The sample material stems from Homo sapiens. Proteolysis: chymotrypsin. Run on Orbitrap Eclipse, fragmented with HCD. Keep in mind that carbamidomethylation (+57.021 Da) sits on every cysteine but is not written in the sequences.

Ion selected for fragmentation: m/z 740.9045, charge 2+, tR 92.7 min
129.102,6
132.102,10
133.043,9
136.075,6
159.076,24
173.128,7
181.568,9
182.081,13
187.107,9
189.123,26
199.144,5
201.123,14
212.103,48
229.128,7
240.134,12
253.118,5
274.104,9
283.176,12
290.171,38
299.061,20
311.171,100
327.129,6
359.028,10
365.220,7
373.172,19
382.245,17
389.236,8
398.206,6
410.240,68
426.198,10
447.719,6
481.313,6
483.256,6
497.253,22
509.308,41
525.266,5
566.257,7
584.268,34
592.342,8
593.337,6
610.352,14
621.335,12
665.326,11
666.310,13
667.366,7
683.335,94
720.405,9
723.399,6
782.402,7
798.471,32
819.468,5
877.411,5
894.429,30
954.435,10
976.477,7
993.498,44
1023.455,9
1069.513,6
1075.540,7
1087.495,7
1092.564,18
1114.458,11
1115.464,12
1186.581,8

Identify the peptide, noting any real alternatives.
VSADPNVPNVVVTGL
Estimated confidence: 99%

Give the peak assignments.
311.17 -> internal PNV | 683.34 -> b7 | 410.24 -> internal VPNV | 993.50 -> b10 | 509.31 -> internal PNVVV | 290.17 -> y3 | 584.27 -> b6 | 798.47 -> y8 | 894.43 -> b9 | 189.12 -> y2 | 373.17 -> b4 | 1092.56 -> b11 | 610.35 -> internal PNVVVT | 666.31 -> b7-NH3 | 240.13 -> b3-H2O | 621.34 -> internal PNVPNV | 665.33 -> b7-H2O | 426.20 -> internal DPNV | 132.10 -> y1 | 187.11 -> b2 | 274.10 -> internal SAD | 389.24 -> y4 | 1075.54 -> b11-NH3 | 566.26 -> b6-H2O | 976.48 -> b10-NH3 | 327.13 -> internal DPN | 877.41 -> b9-NH3

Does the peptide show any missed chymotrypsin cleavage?
The peptide contains none.

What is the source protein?
Rho GDP-dissociation inhibitor 1 (ARHGDIA, P52565), residues 61 to 75.